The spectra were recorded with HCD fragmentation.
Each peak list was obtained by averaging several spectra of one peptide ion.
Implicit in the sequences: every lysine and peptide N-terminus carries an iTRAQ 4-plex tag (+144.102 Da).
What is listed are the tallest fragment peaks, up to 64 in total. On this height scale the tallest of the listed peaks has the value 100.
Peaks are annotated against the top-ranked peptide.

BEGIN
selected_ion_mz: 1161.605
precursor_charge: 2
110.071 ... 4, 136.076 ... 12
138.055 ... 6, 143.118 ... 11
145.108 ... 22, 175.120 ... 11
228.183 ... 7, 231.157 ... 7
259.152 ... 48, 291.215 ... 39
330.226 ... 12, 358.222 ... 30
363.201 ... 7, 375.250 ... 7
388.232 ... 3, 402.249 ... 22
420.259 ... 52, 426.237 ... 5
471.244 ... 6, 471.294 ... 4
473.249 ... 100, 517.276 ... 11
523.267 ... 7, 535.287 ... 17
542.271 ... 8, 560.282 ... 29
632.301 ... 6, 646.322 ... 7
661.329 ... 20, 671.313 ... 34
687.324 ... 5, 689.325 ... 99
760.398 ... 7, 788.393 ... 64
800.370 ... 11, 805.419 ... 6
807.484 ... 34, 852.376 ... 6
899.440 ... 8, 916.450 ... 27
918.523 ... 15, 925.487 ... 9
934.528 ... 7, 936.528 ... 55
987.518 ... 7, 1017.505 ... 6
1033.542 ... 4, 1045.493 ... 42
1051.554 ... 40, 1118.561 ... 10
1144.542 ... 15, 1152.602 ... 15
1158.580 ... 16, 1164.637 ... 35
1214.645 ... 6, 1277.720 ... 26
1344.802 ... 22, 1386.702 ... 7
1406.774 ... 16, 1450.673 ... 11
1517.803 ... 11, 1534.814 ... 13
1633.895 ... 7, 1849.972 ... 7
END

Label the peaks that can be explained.
291.215 (y1), 420.259 (y2), 535.287 (y3), 807.484 (y4), 936.528 (y5), 1051.554 (y6), 1164.637 (y7), 1277.720 (y8), 1406.774 (y9), 1534.814 (y10), 1633.895 (y11), 1849.972 (y13), 925.487 (y13++), 259.152 (b1), 358.222 (b2), 473.249 (b3), 560.282 (b4), 689.325 (b5), 788.393 (b6), 916.450 (b7), 1045.493 (b8), 1158.580 (b9), 1386.702 (b11), 402.249 (y2-H2O), 517.276 (y3-H2O), 918.523 (y5-H2O), 1033.542 (y6-H2O), 1517.803 (y10-NH3), 542.271 (b4-H2O), 671.313 (b5-H2O), 231.157 (a1), 330.226 (a2), 661.329 (a5), 760.398 (a6), 1017.505 (a8), 1152.602 (parent-H2O++), 388.232 (internal KD), 471.244 (internal EIID), 632.301 (internal DEKD), 646.322 (internal EKDE), 145.108 (whole tag)

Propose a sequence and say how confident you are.
NVDSEVQEIIDEKDEK (prob. 99%)

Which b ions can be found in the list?
b1, b2, b3, b4, b5, b6, b7, b8, b9 and b11.

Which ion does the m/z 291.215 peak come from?
At m/z 291.215: y1, corresponding to the last residue (K), charge 1+.

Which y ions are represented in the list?
y1, y2, y3, y4, y5, y6, y7, y8, y9, y10, y11 and y13.